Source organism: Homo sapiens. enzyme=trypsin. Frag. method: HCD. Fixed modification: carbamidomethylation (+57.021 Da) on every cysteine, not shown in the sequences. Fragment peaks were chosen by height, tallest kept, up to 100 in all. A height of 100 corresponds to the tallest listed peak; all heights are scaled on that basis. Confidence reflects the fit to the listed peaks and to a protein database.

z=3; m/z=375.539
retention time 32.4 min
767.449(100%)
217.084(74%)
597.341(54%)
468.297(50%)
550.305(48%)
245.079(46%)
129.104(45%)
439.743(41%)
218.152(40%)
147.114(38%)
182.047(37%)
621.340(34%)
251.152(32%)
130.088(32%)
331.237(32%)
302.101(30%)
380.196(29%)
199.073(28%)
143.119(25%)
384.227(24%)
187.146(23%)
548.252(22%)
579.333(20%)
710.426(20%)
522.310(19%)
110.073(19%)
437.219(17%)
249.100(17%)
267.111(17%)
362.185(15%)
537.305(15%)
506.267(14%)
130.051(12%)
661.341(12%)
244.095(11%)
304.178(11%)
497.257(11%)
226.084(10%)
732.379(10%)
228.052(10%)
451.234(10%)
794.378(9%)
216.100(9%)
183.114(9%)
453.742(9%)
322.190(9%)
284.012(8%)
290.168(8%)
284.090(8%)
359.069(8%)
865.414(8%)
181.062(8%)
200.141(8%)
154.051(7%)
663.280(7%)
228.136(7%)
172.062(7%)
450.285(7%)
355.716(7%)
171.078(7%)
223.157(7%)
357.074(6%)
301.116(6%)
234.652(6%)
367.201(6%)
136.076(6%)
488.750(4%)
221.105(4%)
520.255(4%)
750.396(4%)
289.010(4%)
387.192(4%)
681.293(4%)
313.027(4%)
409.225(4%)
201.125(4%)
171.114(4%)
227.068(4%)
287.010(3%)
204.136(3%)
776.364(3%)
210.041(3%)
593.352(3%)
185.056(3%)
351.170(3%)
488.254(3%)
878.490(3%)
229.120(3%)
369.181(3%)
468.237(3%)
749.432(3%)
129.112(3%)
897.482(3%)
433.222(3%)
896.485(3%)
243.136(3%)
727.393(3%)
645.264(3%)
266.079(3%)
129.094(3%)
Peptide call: IN[Deamidated]EGLEHLAK
Probability: 99%
Could also be: n/a
Modifications: deamidation on N2; Formula: C49H81N13O17; Share of listed intensity explained: 50%; Protein: Gamma-soluble NSF attachment protein (NAPG, Q99747); Protein positions: 6-15; Protein's organism: Homo sapiens; Precursor neutral mass: 1123.595 Da
Fragment assignments: 147.114 [y_1] | 218.152 [y_2] | 331.237 [y_3] | 468.297 [y_4] | 234.652 [y_4^2] | 597.341 [y_5] | 710.426 [y_6] | 355.716 [y_6^2] | 767.449 [y_7] | 384.227 [y_7^2] | 896.485 [y_8] | 506.267 [y_9^2] | 229.120 [b_2] | 794.378 [b_7] | 129.104 [y_1-H2O] | 130.088 [y_1-NH3] | 200.141 [y_2-H2O] | 450.285 [y_4-H2O] | 579.333 [y_5-H2O] | 290.168 [y_5-H2O^2] | 749.432 [y_7-H2O] | 439.743 [y_8-H2O^2] | 497.257 [y_9-H2O^2] | 776.364 [b_7-H2O] | 201.125 [a_2] | 284.090 [internal-N[Deamidated]EG-H2O] | 302.101 [internal-N[Deamidated]EG] | 322.190 [internal-HLA] | 362.185 [internal-LEH-H2O] | 380.196 [internal-LEH] | 437.219 [internal-GLEH] | 451.234 [internal-EHLA] | 110.073 [H immonium] | 897.482 [y_8 M+1]